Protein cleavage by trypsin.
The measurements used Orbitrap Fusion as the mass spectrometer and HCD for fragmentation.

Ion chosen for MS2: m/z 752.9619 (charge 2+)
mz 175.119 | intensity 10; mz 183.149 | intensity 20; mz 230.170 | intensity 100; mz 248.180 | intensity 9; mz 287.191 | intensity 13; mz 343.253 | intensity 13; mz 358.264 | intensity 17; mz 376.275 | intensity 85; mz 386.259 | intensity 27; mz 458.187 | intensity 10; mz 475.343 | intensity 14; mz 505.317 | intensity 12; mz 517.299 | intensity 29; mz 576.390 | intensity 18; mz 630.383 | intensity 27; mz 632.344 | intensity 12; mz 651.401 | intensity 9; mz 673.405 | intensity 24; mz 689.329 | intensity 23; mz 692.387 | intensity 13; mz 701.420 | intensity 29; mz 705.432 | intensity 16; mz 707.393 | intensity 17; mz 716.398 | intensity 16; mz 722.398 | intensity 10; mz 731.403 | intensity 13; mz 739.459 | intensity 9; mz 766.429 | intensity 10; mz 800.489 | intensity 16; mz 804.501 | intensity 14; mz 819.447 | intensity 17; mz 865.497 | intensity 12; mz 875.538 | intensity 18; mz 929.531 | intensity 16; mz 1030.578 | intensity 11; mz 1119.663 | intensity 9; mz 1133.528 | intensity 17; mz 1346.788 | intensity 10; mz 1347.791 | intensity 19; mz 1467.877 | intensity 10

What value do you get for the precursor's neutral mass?
A neutral mass of 1503.909 Da follows from (m/z − 1.00728) × 2.

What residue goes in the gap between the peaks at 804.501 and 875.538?
The peaks are 71.037 apart, matching alanine (A) with residue mass 71.037.

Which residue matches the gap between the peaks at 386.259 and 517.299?
A difference of 131.040 is observed; it matches methionine (M), residue mass 131.040.

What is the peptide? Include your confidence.
[TMT6plex]-GVMLAVETVK[TMT6plex] - 0.99

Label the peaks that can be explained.
230.170: tag ion, 376.275: y1, 701.420: b5, 517.299: b3, 386.259: b2, 630.383: b4, 875.538: y6, 576.390: y3, 358.264: a2, 800.489: b6, 705.432: y4, 929.531: b7, 804.501: y5, 475.343: y2, 287.191: b1, 1030.578: b8, 1119.663: y8

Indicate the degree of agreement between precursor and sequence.
Error -0.5 ppm vs. calculated m/z 752.9623.